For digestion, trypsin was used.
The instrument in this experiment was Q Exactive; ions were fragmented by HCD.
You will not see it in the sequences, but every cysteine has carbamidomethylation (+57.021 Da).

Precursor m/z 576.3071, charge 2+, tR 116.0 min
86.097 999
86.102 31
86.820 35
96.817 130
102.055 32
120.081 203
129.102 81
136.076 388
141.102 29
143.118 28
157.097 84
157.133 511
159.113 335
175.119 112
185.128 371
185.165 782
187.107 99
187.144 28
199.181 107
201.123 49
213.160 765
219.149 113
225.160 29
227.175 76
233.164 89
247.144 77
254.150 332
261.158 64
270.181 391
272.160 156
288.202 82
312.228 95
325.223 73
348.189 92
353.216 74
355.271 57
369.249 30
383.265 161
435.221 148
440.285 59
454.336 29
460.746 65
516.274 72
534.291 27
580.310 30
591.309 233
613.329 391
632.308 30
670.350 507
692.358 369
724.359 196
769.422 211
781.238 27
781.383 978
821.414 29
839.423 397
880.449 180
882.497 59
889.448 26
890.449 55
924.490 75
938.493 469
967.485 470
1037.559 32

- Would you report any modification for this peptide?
  No modifications to list.

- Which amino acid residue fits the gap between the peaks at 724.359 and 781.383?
  Taking the difference yields 57.024, in agreement with glycine (G), residue mass 57.021.

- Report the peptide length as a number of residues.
  The peptide is 11 residues long.

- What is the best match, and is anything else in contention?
  ALSVGGSYELR
Probability correct: 0.99

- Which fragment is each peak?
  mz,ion
86.097,Imm-L/I
102.055,Imm-E
136.076,Imm-Y
157.133,a2
175.119,y1
185.128,b2
254.150,b3-H2O
272.160,b3
288.202,y2
353.216,b4-H2O
580.310,y4
724.359,y6
781.383,y7
880.449,y8
967.485,y9

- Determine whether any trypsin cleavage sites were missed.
  Missed cleavages: none.

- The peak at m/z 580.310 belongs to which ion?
  Assignment for m/z 580.310: y4, i.e. the last 4 residues (YELR), charge 1+.

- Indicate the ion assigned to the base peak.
  The ion at m/z 86.097 is Imm-L/I, corresponding to the immonium ion of leucine or isoleucine.